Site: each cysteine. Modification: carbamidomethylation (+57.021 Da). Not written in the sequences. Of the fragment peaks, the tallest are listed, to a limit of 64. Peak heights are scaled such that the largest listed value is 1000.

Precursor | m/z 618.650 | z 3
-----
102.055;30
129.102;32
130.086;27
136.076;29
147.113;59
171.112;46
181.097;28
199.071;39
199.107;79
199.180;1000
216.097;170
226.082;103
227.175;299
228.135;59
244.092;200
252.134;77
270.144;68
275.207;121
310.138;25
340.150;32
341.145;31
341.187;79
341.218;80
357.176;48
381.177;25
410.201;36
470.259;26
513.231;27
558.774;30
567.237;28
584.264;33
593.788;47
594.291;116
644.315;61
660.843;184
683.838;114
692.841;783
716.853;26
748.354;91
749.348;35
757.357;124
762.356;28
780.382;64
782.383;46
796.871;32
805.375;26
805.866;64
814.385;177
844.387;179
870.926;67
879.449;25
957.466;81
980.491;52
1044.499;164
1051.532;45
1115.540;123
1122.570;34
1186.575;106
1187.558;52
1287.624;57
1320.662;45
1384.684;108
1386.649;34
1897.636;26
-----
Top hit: IINEPTAASLSYGM(ox)DKK
Match probability: 99%
Monoisotopic mass: 1852.9241 Da
Bond coverage: 14 of 16
From protein: Uncharacterized protein (AXG93_1962s1700, A0A176WF98)
Residues: 232-248
Taxon: Marchantia polymorpha
Neutral mass: 1852.928 Da
Annotated peaks:
ion	m/z
immonium E	102.055
y1-H2O	129.102
y1-NH3	130.086
immonium Y	136.076
y1	147.113
int(PT-CO)	171.112
int(PT-H2O)	181.097
int(PT)	199.107
a2	199.180
int(NE-CO)	216.097
int(NE-H2O)	226.082
b2	227.175
int(IN)	228.135
int(NE)	244.092
int(PTA-H2O)	252.134
int(PTA)	270.144
y2	275.207
int(NEP)	341.145
b3	341.218
int(INE)	357.176
b4	470.259
y11(2+)	593.788
y5	594.291
y12(2+)	644.315
y13-CH4SO(2+)	660.843
y13-H2O(2+)	683.838
y13(2+)	692.841
y14-H2O(2+)	748.354
y6	757.357
y7-CH4SO	780.382
y15-CH4SO(2+)	782.383
y15-H2O(2+)	805.375
y15-NH3(2+)	805.866
y15(2+)	814.385
y7	844.387
y16(2+)	870.926
b9-H2O	879.449
y8	957.466
y9	1044.499
y10	1115.540
y11	1186.575
y12	1287.624
y13	1384.684

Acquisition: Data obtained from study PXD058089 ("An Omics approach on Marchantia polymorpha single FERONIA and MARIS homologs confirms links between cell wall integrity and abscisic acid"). Species of origin: Marchantia polymorpha. Sample details: run type: fraction series; material: thallus with rhizoids; pooled conditions: Tak-1, Tak-2, Mpfer-1, Mpmri-1; extract: strong cation exchange fractionation; fraction: SCX fraction 6. The digest was prepared with trypsin. Instrument: Q Exactive Plus; fragmentation: HCD.